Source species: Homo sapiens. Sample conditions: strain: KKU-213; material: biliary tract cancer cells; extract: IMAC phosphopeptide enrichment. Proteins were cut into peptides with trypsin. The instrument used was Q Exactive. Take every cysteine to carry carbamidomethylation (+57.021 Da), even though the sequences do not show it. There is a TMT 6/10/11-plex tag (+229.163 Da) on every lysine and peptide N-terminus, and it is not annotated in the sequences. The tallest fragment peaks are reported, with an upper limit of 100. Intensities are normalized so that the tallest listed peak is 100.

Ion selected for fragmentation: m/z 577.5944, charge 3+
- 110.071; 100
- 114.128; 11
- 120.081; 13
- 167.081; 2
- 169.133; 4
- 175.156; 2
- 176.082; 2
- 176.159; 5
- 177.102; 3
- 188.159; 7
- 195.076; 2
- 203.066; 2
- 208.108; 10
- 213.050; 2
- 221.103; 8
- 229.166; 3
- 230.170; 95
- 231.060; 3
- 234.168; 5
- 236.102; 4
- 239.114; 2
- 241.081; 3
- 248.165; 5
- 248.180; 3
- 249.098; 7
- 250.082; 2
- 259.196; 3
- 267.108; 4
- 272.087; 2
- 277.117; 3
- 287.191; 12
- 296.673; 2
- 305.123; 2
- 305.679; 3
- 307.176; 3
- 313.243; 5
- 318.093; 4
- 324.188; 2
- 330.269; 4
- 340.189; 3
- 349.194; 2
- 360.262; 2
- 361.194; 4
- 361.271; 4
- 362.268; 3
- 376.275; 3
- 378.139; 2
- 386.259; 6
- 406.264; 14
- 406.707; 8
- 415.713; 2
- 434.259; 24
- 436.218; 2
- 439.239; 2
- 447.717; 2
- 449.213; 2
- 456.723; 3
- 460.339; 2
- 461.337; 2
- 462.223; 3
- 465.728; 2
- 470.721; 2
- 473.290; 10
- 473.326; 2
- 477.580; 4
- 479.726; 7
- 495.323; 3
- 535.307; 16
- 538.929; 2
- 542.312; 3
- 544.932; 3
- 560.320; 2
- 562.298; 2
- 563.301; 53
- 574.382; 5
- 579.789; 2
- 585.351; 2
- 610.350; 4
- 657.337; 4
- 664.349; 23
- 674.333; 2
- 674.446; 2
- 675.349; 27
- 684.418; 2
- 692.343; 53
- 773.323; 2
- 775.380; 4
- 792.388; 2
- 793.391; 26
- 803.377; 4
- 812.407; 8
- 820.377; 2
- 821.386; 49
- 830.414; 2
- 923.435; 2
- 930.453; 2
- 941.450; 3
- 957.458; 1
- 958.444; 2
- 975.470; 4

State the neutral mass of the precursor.
In daltons, 1729.761, from (m/z − 1.00728) × 3.

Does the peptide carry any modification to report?
Yes, specifically phosphorylation on S9.

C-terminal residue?
Aspartate [D].

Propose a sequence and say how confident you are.
GFEEEHKDS(+79.97)D, 99%

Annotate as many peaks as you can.
imm(H)	110.071
imm(F)	120.081
y_2-H3PO4	203.066
whole tag	230.170
internal EH-CO	239.114
internal EH-H2O	249.098
a_1	259.196
internal EH	267.108
internal FE	277.117
b_1	287.191
y_3-H3PO4	318.093
a_2	406.264
y_5-H3PO4²⁺	406.707
b_2	434.259
b_6-H2O²⁺	470.721
internal KD	473.290
b_6²⁺	479.726
internal HK	495.323
a_3	535.307
prec-H3PO4³⁺	544.932
b_3	563.301
internal HKD	610.350
a_4	664.349
b_4-H2O	674.333
y_4-H3PO4	675.349
b_4	692.343
y_4	773.323
a_5	793.391
b_5-H2O	803.377
y_5-H3PO4	812.407
b_5	821.386
a_6	930.453
y_6-H3PO4	941.450
b_6	958.444

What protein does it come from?
Splicing factor 3B subunit 2 (SF3B2, Q13435), residues 423 to 432.

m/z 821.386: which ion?
The ion observed at m/z 821.386 is b_5. It represents the first 5 residues (GFEEE), charge 1+.

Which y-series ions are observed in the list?
y4.

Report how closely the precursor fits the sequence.
Since the calculated m/z is 577.5940, the error works out to +0.7 ppm.